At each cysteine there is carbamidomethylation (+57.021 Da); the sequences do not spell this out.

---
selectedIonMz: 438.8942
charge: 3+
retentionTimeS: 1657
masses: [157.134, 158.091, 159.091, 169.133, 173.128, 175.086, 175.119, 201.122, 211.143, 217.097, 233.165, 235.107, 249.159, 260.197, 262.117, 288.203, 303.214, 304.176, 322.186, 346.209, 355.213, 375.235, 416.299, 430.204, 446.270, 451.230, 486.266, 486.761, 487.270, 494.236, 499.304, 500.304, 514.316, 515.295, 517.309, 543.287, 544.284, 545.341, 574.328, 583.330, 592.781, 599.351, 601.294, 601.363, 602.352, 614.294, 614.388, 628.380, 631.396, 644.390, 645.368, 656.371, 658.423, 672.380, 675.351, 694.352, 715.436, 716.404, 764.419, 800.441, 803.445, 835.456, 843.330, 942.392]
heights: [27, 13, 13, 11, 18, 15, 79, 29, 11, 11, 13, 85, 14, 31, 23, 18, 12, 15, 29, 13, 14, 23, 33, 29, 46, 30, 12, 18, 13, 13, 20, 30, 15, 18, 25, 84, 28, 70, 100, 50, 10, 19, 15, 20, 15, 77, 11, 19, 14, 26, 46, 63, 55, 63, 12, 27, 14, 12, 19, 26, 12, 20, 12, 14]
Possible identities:
#1 LNDHAFEEVLK: 90%
PTMs: none
Formula: C59H91N15O19
Calculated monoisotopic mass: 1313.6616 Da
Mass error: -0.6 ppm
Backbone bonds with an ion: 5 of 10
Neutral mass: 1313.661 Da
Annotated peaks:
260.197 → y2
486.761 → y8²⁺
592.781 → y10-NH3²⁺
601.294 → y10²⁺
764.419 → y6
835.456 → y7

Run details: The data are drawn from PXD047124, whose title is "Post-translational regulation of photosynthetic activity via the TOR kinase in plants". The sample material stems from Nicotiana benthamiana. The sample: material: leaf; treatment: biotin labelling; time: 30 min; extract: streptavidin enrichment of biotinylated proteins. The protein sample was treated with trypsin for digestion. Recorded with HCD fragmentation (instrument: Q Exactive).